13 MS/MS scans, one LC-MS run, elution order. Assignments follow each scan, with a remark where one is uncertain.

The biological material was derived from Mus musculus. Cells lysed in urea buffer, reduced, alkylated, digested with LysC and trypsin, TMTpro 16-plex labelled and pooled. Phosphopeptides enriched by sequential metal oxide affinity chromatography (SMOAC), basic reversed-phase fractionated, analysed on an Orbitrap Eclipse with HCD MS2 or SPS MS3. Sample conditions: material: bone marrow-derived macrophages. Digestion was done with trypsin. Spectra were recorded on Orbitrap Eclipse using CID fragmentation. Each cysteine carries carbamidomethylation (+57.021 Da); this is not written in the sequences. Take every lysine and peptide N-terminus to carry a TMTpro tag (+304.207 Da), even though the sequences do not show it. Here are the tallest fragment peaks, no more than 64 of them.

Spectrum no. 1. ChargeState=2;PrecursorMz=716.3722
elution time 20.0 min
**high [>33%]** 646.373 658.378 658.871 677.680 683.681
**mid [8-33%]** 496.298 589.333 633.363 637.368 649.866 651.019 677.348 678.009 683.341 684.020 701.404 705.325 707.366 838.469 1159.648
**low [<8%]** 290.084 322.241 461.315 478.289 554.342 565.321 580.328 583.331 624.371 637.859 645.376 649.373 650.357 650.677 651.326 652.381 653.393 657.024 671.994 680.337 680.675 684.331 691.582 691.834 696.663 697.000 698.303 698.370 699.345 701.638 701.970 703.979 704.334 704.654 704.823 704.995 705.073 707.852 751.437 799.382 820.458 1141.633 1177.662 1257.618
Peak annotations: y(6) = 799.382; b(1) = 461.315; b(3) = 633.363; b(8) = 1257.618; y(5)-H2O = 680.337; y(6)-H3PO4 = 701.404; b(8)-H3PO4 = 1159.648; b(8)-H3PO4++ = 580.328; parent-H2O++ = 707.366; parent-NH3++ = 707.852
Suggested sequence: RGDTSS[+79.9663]LRR
Estimated probability: 0.45
Next best: RGDTS[+79.9663]SLRR (0.25); RGDT[+79.9663]SSLRR (0.20)
The site of the modification is ambiguous.

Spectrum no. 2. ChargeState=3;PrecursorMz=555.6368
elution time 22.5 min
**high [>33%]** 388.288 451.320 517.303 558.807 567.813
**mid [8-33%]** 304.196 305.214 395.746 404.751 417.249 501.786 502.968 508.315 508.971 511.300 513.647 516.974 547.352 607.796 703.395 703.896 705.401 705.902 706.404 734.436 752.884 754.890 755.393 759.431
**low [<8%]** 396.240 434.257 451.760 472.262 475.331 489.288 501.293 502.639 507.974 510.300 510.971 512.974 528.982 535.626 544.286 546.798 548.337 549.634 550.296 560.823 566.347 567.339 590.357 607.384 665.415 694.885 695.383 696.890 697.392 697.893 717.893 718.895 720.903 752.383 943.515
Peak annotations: y(1) = 451.320; y(2) = 566.347; y(3) = 665.415; b(1) = 434.257; b(2) = 590.357; b(4)++ = 417.249; b(7)++ = 607.796; y(2)-H2O = 548.337; y(4)-H3PO4 = 734.436; y(6)-H3PO4++ = 489.288; y(7)-H3PO4++ = 567.339; b(5)-H3PO4++ = 451.760; b(6)-H3PO4++ = 501.293; b(7)-H3PO4++ = 558.807; parent-H2O+++ = 549.634; tag ion = 305.214
Suggested sequence: ERSRS[+79.9663]VDK
Estimated probability: 0.90
Next best: ERS[+79.9663]RSVDK (0.05)
The site of the modification is ambiguous.
Elemental formula: C54[13C]14H120N17[15N]4O24P; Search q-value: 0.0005

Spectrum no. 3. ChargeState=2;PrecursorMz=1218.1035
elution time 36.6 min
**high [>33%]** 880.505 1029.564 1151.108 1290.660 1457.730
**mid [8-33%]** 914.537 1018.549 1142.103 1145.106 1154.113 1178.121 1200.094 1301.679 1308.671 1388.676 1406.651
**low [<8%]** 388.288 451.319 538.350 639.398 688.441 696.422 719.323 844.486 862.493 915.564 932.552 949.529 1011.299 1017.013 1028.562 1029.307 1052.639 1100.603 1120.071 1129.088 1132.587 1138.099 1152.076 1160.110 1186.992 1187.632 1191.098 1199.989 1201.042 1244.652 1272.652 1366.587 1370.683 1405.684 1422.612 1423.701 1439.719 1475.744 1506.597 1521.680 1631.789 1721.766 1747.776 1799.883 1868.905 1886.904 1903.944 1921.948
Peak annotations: y(1) = 451.319; y(2) = 538.350; y(3) = 639.398; y(4) = 696.422; y(6) = 880.505; y(12) = 1406.651; y(13) = 1521.680; y(15) = 1747.776; b(3) = 688.441; b(5) = 914.537; b(6) = 1029.564; b(7) = 1100.603; b(8) = 1187.632; b(9) = 1244.652; b(10) = 1301.679; y(6)-H2O = 862.493; y(7)-H3PO4 = 949.529; y(12)-H3PO4 = 1308.671; y(13)-H3PO4 = 1423.701; b(11)-H2O = 1370.683; b(12)-H3PO4 = 1457.730; b(14)-H2O = 1721.766; b(16)-H3PO4 = 1799.883; b(17)-H3PO4 = 1886.904
Suggested sequence: VQRPEDASGGSS[+79.9663]PSGTSK
Estimated probability: 0.95
Elemental formula: C85[13C]14H166N25[15N]4O39P

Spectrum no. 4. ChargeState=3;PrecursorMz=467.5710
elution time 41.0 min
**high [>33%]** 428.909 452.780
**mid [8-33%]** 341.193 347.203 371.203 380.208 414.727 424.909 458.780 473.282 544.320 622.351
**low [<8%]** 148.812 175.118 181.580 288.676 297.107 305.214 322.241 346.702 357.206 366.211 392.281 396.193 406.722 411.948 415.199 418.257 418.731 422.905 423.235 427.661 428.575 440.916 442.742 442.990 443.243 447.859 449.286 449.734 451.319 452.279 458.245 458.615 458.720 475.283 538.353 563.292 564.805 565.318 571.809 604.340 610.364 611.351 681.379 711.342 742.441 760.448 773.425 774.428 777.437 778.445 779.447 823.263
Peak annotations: y(1) = 175.118; y(4) = 473.282; y(5) = 544.320; y(6) = 681.379; y(6)++ = 341.193; y(7)++ = 414.727; b(2)-H3PO4 = 475.283; b(3)-H3PO4 = 622.351; b(4)-H3PO4++ = 380.208; b(8)-H3PO4++ = 564.805; tag ion = 305.214
Suggested sequence: S[+79.9663]TFHAGQLR
Estimated probability: 0.80
Next best: ST[+79.9663]FHAGQLR (0.15)
The site of the modification is ambiguous.

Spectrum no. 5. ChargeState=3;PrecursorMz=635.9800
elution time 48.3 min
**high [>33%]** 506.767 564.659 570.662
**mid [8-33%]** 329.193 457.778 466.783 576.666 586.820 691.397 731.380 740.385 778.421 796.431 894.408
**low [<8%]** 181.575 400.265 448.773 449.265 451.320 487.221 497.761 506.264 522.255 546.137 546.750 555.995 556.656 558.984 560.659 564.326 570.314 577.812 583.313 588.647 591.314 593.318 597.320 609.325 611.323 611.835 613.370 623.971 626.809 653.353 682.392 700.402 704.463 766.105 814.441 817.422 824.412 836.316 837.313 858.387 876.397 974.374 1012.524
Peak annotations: y(3) = 329.193; y(8) = 894.408; b(5) = 1012.524; b(5)++ = 506.767; b(7)++ = 611.835; y(8)-H3PO4 = 796.431; y(8)-H2O = 876.397; b(4)-H3PO4++ = 400.265; b(5)-H3PO4++ = 457.778; b(5)-H2O++ = 497.761; b(8)-H3PO4++ = 613.370; b(8)-H2O++ = 653.353; b(10)-H3PO4++ = 740.385; b(12)-H3PO4++ = 817.422
Suggested sequence: RRIS[+79.9663]DPLTSS[+79.9663]PGR
Estimated probability: 0.85
Next best: RRIS[+79.9663]DPLTS[+79.9663]SPGR (0.10)
The site of the modification is ambiguous.
Elemental formula: C67[13C]7H131N23[15N]2O29P2; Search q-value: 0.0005

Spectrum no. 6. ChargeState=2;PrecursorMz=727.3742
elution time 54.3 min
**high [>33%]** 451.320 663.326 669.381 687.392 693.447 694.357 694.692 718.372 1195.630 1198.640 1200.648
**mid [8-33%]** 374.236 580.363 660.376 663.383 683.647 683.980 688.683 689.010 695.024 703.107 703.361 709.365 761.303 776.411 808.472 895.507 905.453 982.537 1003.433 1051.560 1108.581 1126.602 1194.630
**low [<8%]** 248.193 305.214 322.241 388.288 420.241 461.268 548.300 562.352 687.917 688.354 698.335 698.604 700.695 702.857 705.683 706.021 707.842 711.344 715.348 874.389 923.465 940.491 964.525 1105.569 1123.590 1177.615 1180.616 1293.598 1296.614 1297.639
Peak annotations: y(1) = 451.320; y(2) = 580.363; y(3) = 693.447; y(4) = 808.472; y(5) = 895.507; y(6) = 982.537; b(4) = 761.303; b(5) = 874.389; b(6) = 1003.433; y(2)-H2O = 562.352; y(6)-H2O = 964.525; b(2)-H3PO4 = 461.268; b(3)-H3PO4 = 548.300; b(4)-H3PO4 = 663.326; b(5)-H3PO4 = 776.411; b(6)-H3PO4 = 905.453; parent-H2O++ = 718.372; tag ion = 305.214
Suggested sequence: S[+79.9663]SSDLEK
Estimated probability: 0.98
Elemental formula: C46[13C]14H103N10[15N]4O24P; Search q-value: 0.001

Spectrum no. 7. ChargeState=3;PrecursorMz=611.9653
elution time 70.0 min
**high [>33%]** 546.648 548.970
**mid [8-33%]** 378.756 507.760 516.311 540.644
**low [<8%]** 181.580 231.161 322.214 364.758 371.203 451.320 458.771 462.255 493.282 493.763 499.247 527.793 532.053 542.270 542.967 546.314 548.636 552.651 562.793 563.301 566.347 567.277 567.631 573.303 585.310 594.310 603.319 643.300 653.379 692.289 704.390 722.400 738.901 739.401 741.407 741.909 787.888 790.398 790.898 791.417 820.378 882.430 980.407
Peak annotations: y(1) = 451.320; y(2) = 566.347; y(3) = 653.379; y(4) = 820.378; y(5) = 980.407; b(1)++ = 231.161; b(3)++ = 371.203; b(5)++ = 507.760; b(8)++ = 692.289; y(4)-H3PO4 = 722.400; y(5)-H3PO4 = 882.430; b(3)-H3PO4++ = 322.214; b(4)-H3PO4++ = 378.756; b(5)-H3PO4++ = 458.771; b(5)-NH3++ = 499.247; b(6)-H3PO4++ = 542.270; b(8)-H3PO4++ = 643.300
Suggested sequence: RIS[+79.9663]ICS[+79.9663]SDK
Estimated probability: 0.99
Elemental formula: C58[13C]14H128N16[15N]4O28P2S; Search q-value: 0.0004

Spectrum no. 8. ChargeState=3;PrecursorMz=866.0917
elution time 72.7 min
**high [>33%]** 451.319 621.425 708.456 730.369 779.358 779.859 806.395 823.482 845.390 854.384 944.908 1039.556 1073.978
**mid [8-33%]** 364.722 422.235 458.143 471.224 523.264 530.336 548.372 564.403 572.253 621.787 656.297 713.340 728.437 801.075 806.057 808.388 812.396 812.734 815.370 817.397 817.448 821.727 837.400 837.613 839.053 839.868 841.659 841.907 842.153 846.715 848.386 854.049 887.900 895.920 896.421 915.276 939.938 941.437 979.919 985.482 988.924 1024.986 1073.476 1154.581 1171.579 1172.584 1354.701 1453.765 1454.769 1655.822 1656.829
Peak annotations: y(1) = 451.319; y(2) = 564.403; y(3) = 621.425; y(4) = 708.456; y(5) = 823.482; y(7) = 1039.556; y(8) = 1154.581; y(10) = 1354.701; y(11) = 1453.765; y(13) = 1655.822; b(5) = 941.437; b(5)++ = 471.224; b(7)++ = 572.253; b(8)++ = 621.787; b(11)++ = 779.358; b(14)++ = 944.908; b(17)++ = 1073.476; b(2)-H3PO4 = 530.336; b(4)-H3PO4 = 728.437; b(4)-H3PO4++ = 364.722; b(5)-H3PO4++ = 422.235; b(7)-H3PO4++ = 523.264; b(9)-H2O++ = 656.297; b(11)-H3PO4++ = 730.369; b(14)-H3PO4++ = 895.920; b(15)-NH3++ = 979.919; b(11)++ isotope = 779.859; b(14)-H3PO4++ isotope = 896.421; b(17)++ isotope = 1073.978; y(11) isotope = 1454.769; y(13) isotope = 1656.829
Suggested sequence: RS[+79.9663]PTDSDVSLDSEDSGLK
Estimated probability: 0.95
Elemental formula: C92[13C]14H177N24[15N]4O44P

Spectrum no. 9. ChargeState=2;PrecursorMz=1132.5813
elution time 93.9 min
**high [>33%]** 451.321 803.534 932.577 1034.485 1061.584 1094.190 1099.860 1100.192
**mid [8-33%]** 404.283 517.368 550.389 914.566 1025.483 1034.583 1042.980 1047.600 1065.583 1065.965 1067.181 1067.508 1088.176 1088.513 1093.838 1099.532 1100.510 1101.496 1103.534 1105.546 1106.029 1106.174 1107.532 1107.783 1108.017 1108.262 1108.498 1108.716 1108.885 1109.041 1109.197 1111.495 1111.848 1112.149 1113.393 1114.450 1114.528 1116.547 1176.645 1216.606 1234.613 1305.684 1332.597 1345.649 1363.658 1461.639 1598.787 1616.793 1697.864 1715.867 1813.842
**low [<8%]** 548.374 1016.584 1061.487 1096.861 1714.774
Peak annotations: y(1) = 451.321; y(2) = 550.389; y(5) = 803.534; y(6) = 932.577; y(7) = 1047.600; y(8) = 1176.645; y(9) = 1305.684; b(1) = 404.283; b(2) = 517.368; b(7) = 1088.513; b(9) = 1332.597; b(10) = 1461.639; b(13) = 1714.774; b(14) = 1813.842; y(6)-H2O = 914.566; b(9)-H3PO4 = 1234.613; b(10)-H3PO4 = 1363.658; b(13)-H3PO4 = 1616.793; b(14)-H3PO4 = 1715.867
Suggested sequence: VLSS[+79.9663]TSEEDEPGVVK
Estimated probability: 0.45
Next best: VLS[+79.9663]STSEEDEPGVVK (0.35); VLSST[+79.9663]SEEDEPGVVK (0.10); VLSSTS[+79.9663]EEDEPGVVK (0.10)
The site of the modification is ambiguous.

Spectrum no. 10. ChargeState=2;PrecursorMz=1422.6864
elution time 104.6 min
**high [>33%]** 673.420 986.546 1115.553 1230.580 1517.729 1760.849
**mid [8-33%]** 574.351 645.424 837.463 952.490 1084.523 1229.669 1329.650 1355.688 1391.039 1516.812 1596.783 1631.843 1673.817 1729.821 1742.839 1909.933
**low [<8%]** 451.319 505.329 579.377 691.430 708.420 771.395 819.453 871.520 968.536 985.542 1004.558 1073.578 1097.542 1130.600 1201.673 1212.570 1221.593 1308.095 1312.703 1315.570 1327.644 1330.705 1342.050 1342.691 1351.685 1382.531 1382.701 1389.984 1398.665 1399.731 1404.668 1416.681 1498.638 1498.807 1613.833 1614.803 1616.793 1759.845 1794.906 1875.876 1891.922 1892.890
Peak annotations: y(1) = 451.319; y(2) = 579.377; y(3) = 708.420; y(4) = 837.463; y(5) = 952.490; y(6) = 1115.553; y(7) = 1230.580; y(8) = 1329.650; y(9) = 1416.681; y(10) = 1517.729; y(11) = 1616.793; y(12) = 1673.817; y(13) = 1760.849; y(14) = 1875.876; b(2) = 505.329; b(4) = 771.395; b(7) = 1084.523; b(10) = 1327.644; b(13) = 1614.803; b(14) = 1729.821; b(15) = 1892.890; y(4)-H2O = 819.453; y(6)-H2O = 1097.542; y(7)-H2O = 1212.570; y(9)-H2O = 1398.665; y(13)-H2O = 1742.839; b(3)-H3PO4 = 574.351; b(4)-H3PO4 = 673.420; b(6)-H3PO4 = 871.520; b(7)-H3PO4 = 986.546; b(8)-H3PO4 = 1073.578; b(9)-H3PO4 = 1130.600; b(10)-H3PO4 = 1229.669; b(11)-H3PO4 = 1330.705; b(13)-H3PO4 = 1516.812; b(13)-H2O = 1596.783; b(14)-H3PO4 = 1631.843; b(15)-H3PO4 = 1794.906; b(16)-H3PO4 = 1909.933
Suggested sequence: SLS[+79.9663]VPTDSGVTSVDYDEEQK
Estimated probability: 0.90
Next best: S[+79.9663]LSVPTDSGVTSVDYDEEQK (0.05)
The site of the modification is ambiguous.
Elemental formula: C106[13C]14H193N24[15N]4O48P; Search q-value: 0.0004

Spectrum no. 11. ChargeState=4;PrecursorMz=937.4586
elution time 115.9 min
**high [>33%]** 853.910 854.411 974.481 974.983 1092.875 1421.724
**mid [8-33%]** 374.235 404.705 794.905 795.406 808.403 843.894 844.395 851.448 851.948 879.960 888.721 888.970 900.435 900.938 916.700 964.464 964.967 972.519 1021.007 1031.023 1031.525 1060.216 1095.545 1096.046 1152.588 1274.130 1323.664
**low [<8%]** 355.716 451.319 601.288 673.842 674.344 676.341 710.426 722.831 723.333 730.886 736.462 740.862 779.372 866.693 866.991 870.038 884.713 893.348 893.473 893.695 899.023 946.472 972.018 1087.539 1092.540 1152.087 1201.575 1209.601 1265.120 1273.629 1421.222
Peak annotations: y(1) = 451.319; y(3) = 736.462; y(7) = 1152.588; y(8) = 1209.601; y(10)++ = 676.341; y(11)++ = 740.862; y(13)++ = 853.910; y(16)++ = 974.481; y(17)++ = 1031.023; y(19)++ = 1152.087; y(21)++ = 1273.629; y(24)++ = 1421.222; y(27)+++ = 1092.540; b(7) = 1201.575; b(7)++ = 601.288; b(9)++ = 722.831; b(10)++ = 779.372; b(11)++ = 843.894; b(12)++ = 900.435; b(14)++ = 964.464; b(15)++ = 1021.007; y(21)-NH3++ = 1265.120; b(4)-H3PO4 = 808.403; b(4)-H3PO4++ = 404.705; b(9)-H3PO4++ = 673.842; b(11)-H3PO4++ = 794.905; b(12)-H3PO4++ = 851.448; b(13)-H3PO4++ = 879.960; b(15)-H3PO4++ = 972.018; b(9)-H3PO4++ isotope = 674.344; b(9)++ isotope = 723.333; b(11)-H3PO4++ isotope = 795.406; b(11)++ isotope = 844.395; b(12)-H3PO4++ isotope = 851.948; y(13)++ isotope = 854.411; b(12)++ isotope = 900.938; b(14)++ isotope = 964.967; y(16)++ isotope = 974.983; y(17)++ isotope = 1031.525; y(21)++ isotope = 1274.130
Suggested sequence: S[+79.9663]PRT[+79.9663]PVVQDLELGALPEEAAGGDEDREK
Estimated probability: 0.99
Elemental formula: C141[13C]14H256N38[15N]4O60P2; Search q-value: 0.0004

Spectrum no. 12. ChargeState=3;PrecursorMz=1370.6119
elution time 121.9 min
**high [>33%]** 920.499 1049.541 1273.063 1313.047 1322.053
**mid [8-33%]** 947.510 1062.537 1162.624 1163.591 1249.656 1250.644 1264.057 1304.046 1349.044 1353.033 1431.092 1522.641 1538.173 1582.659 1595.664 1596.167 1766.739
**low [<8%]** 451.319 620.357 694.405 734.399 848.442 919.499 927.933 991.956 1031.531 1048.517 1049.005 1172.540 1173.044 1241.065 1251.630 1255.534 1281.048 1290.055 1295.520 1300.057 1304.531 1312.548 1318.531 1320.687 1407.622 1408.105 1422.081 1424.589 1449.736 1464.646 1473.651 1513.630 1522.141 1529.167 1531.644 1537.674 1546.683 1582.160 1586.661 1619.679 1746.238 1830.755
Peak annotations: y(1) = 451.319; y(3) = 694.405; y(5) = 920.499; y(6) = 1049.541; y(7) = 1162.624; y(8) = 1249.656; y(9) = 1320.687; y(10) = 1449.736; y(13)++ = 927.933; y(14)++ = 991.956; y(17)++ = 1172.540; y(24)++ = 1582.160; b(3) = 620.357; b(4) = 734.399; b(5) = 848.442; b(6) = 947.510; b(7) = 1062.537; b(8) = 1163.591; b(12) = 1619.679; b(13) = 1766.739; y(6)-H2O = 1031.531; y(21)-NH3++ = 1422.081; y(17)++ isotope = 1173.044; y(24)++ isotope = 1582.659
Suggested sequence: DTVNNVDTSS[+79.9663]SDFTM[+15.9949]LQEM[+15.9949]EEASLEPENEK
Estimated probability: 0.35
Next best: DTVNNVDTS[+79.9663]SSDFTM[+15.9949]LQEM[+15.9949]EEASLEPENEK (0.35); DTVNNVDTSSS[+79.9663]DFTM[+15.9949]LQEM[+15.9949]EEASLEPENEK (0.25)
The site of the modification is ambiguous.

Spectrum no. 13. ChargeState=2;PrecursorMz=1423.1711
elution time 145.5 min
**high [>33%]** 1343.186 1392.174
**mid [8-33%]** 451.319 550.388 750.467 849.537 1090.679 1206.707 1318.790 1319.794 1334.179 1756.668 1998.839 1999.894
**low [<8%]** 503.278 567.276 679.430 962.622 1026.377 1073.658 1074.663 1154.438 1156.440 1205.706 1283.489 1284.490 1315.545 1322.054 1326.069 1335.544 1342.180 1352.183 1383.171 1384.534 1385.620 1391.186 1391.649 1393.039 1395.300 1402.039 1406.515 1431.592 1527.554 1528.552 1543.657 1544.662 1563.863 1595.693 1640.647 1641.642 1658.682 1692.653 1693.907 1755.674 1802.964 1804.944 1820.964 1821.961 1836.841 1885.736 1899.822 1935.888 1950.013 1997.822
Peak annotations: y(1) = 451.319; y(2) = 550.388; y(3) = 679.430; y(4) = 750.467; y(5) = 849.537; y(6) = 962.622; y(7) = 1090.679; y(8) = 1205.706; y(9) = 1318.790; b(2) = 567.276; b(5) = 1026.377; b(6) = 1154.438; b(7) = 1283.489; b(9) = 1527.554; b(10) = 1640.647; b(11) = 1755.674; y(7)-NH3 = 1073.658; b(2)-CH4SO = 503.278; y(7)-NH3 isotope = 1074.663; y(8) isotope = 1206.707; b(7) isotope = 1284.490; y(9) isotope = 1319.794; b(9) isotope = 1528.552
Suggested sequence: M[+15.9949]DSY[+79.9663]EQEEDIDQIVAEVK
Estimated probability: 0.85
Next best: M[+15.9949]DS[+79.9663]YEQEEDIDQIVAEVK (0.15)
The site of the modification is ambiguous.
Elemental formula: C106[13C]14H192N23[15N]4O47PS